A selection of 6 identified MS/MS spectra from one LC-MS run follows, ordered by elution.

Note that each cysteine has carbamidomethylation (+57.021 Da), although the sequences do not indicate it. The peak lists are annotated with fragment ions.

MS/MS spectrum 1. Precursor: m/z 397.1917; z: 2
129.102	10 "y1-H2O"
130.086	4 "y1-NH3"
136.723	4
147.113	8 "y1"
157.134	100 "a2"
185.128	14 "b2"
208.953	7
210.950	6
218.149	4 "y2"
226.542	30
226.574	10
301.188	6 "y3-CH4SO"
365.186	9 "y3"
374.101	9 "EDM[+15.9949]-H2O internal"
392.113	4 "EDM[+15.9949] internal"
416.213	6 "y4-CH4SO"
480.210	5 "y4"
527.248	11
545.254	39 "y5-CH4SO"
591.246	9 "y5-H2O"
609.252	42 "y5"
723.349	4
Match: AIEDM[+15.9949]AK (confidence 0.99)

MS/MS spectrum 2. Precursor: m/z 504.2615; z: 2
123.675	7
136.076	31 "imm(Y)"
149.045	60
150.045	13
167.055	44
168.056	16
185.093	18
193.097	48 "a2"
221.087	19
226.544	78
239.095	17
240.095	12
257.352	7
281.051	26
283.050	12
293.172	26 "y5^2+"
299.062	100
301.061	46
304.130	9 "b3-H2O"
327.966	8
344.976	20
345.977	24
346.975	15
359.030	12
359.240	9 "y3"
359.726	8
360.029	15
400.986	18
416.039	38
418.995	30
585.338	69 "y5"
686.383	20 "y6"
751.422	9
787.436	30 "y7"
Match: GYTTPEAIR (confidence 0.99)

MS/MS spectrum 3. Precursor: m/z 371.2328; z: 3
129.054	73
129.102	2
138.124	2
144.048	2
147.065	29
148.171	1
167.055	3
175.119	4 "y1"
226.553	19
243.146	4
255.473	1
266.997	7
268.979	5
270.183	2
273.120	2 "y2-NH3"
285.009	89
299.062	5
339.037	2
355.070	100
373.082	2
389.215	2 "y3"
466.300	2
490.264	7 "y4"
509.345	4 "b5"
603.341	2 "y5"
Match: AKIPVITVDR (confidence 0.90)

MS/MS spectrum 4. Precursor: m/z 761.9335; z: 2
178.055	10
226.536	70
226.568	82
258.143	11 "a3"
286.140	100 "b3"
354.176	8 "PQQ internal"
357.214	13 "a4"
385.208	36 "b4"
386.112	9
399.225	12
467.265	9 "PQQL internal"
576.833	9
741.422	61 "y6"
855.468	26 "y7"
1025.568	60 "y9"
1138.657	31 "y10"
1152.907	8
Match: ADVVIGLNPQQLQK (confidence 0.90)

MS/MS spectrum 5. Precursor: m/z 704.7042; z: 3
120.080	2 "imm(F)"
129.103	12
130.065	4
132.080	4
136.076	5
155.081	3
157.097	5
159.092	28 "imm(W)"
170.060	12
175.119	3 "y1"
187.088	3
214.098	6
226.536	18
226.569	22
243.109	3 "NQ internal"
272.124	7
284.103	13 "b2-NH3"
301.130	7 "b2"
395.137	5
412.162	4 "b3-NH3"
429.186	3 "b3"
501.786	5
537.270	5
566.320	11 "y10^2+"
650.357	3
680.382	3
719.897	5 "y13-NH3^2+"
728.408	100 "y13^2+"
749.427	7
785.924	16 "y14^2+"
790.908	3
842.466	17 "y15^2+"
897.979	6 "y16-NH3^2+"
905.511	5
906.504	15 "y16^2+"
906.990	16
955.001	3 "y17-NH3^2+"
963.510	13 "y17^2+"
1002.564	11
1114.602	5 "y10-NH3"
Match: WNQIDPNLPARDIVAFSR (confidence 0.90)

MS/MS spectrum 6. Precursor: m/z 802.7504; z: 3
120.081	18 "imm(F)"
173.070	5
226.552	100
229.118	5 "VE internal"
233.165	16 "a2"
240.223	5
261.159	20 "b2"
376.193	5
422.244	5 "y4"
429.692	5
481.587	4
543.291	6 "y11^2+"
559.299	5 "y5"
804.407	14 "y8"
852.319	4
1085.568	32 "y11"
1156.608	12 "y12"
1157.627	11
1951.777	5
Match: IFVEETGVDFLAPAIGTSHGAFK (confidence 0.90)

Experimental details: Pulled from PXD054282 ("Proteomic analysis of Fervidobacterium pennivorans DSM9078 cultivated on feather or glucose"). Sample species: Fervidobacterium pennivorans DSM 9078. Recorded for this sample: strain: DSM 9078; genome: CP003260. Digested with trypsin. Measured on Orbitrap Exploris 480.